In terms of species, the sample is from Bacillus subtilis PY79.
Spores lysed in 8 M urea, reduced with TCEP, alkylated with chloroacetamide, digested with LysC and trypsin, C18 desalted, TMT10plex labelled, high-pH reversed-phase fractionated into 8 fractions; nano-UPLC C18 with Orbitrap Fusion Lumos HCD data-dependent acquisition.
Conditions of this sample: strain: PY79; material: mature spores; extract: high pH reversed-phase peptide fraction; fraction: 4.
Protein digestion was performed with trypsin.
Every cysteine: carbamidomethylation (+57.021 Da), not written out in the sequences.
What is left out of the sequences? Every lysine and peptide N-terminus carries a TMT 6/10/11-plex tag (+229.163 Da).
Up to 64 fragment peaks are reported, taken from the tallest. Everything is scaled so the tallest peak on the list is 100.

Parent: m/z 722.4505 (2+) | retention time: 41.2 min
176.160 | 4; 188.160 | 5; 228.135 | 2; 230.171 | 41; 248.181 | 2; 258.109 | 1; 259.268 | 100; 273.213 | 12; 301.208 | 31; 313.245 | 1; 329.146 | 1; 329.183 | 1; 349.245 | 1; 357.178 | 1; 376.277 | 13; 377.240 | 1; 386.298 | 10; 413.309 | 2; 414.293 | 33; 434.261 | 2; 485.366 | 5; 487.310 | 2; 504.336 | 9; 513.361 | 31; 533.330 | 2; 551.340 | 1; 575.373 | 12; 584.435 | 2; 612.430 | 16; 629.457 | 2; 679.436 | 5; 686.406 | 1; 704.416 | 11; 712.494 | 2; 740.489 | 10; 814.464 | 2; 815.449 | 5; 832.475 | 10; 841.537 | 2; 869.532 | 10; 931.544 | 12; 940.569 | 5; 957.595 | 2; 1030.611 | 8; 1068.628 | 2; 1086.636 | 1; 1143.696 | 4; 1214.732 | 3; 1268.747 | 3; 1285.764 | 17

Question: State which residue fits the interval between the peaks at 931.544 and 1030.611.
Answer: The gap equals 99.067 and corresponds to valine (V), which has a residue mass of 99.068.

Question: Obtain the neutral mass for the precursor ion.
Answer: A neutral mass of 1442.886 Da follows from (m/z − 1.00728) × 2.

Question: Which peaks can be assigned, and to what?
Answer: y1 at 376.28; y2 at 504.34; y3 at 575.37; y4 at 704.42; y5 at 832.48; y6 at 931.54; y7 at 1030.61; y8 at 1143.70; b1 at 301.21; b2 at 414.29; b3 at 513.36; b4 at 612.43; b5 at 740.49; b6 at 869.53; b7 at 940.57; b8 at 1068.63; y2-NH3 at 487.31; y4-H2O at 686.41; y5-H2O at 814.46; y5-NH3 at 815.45; a1 at 273.21; a2 at 386.30; a3 at 485.37; a4 at 584.44; a5 at 712.49; a6 at 841.54; int(VQ) at 228.14; int(QE) at 258.11; int(QEA) at 329.15; int(VQE) at 357.18; tag ion at 230.17

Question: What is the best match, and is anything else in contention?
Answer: AIVVQEAQK, confident

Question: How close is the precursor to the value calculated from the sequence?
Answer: The error is +0.1 ppm relative to the theoretical m/z of 722.4504.

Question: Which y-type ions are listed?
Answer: y1, y2, y3, y4, y5, y6, y7 and y8.